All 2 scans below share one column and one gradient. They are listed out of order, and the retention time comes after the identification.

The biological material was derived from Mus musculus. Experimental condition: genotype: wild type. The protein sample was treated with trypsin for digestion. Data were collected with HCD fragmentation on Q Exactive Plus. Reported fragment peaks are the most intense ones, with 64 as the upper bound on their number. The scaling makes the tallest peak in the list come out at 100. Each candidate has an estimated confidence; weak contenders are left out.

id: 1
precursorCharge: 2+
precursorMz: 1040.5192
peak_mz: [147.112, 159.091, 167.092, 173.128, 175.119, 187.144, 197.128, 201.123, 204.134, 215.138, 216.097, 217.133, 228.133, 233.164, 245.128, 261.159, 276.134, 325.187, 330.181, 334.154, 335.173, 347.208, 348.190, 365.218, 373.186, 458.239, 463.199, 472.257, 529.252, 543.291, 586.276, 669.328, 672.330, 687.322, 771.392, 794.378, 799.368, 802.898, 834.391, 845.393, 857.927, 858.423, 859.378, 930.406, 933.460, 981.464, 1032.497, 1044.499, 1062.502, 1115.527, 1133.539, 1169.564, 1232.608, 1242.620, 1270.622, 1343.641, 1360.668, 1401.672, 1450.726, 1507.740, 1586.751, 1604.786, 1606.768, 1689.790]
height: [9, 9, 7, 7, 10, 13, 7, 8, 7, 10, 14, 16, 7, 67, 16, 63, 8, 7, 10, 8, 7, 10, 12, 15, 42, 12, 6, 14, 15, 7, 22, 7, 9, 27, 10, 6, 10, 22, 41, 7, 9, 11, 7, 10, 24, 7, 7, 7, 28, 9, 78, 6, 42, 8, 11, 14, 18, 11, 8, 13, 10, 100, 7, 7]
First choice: FLSQPFQVAEVFTGH[Carbamidomethyl]MGK (90%)
Labelled peaks: 147.112: y1, 204.134: y2, 335.173: y3, 529.252: y4, 586.276: y5, 687.322: y6, 834.391: y7, 933.460: y8, 1062.502: y9, 1133.539: y10, 1232.608: y11, 1360.668: y12, 1507.740: y13, 1604.786: y14, 802.898: y14^2+, 261.159: b2, 348.190: b3, 1044.499: y9-H2O, 1115.527: y10-H2O, 1343.641: y12-NH3, 794.378: y14-NH3^2+, 857.927: y15-H2O^2+, 330.181: b3-H2O, 458.239: b4-H2O, 233.164: a2, 173.128: LS-CO internal, 201.123: LS internal, 216.097: SQ internal, 217.133: PF-CO internal, 228.133: QV internal, 245.128: PF internal, 276.134: FQ internal, 373.186: QPF internal, 472.257: PFQV internal, 543.291: PFQVA internal, 672.330: PFQVAE internal, 858.423: y15-H2O^2+ isotope
Recorded at 147.6 min

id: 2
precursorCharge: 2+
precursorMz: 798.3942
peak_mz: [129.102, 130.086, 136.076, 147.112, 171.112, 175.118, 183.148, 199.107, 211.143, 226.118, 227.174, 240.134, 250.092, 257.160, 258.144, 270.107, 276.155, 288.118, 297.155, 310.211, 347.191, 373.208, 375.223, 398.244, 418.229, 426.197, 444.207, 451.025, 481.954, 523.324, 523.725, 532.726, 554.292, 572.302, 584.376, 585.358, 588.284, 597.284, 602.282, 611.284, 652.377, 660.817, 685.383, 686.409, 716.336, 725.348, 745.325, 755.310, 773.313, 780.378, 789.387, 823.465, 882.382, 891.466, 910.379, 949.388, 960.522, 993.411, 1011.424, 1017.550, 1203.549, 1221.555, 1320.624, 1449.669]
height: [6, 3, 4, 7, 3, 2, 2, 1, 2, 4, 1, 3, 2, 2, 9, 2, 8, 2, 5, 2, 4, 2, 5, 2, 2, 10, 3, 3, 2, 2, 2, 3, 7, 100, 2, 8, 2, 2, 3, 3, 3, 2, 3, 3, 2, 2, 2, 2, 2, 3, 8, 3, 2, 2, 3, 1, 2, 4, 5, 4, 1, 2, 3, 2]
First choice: EGTYQGHHTPIVQ[Deamidated]K (99%)
Labelled peaks: 147.112: y1, 276.155: y2, 375.223: y3, 585.358: y5, 686.409: y6, 823.465: y7, 960.522: y8, 1017.550: y9, 288.118: b3, 773.313: b7, 910.379: b8, 1011.424: b9, 1221.555: b11, 611.284: b11^2+, 1320.624: b12, 660.817: b12^2+, 1449.669: b13, 129.102: y1-H2O, 130.086: y1-NH3, 258.144: y2-H2O, 270.107: b3-H2O, 755.310: b7-H2O, 993.411: b9-H2O, 1203.549: b11-H2O, 602.282: b11-H2O^2+, 716.336: b13-H2O^2+, 745.325: a7, 882.382: a8, 789.387: p-H2O^2+, 310.211: PIV internal, 136.076: Imm-Y
Recorded at 36.6 min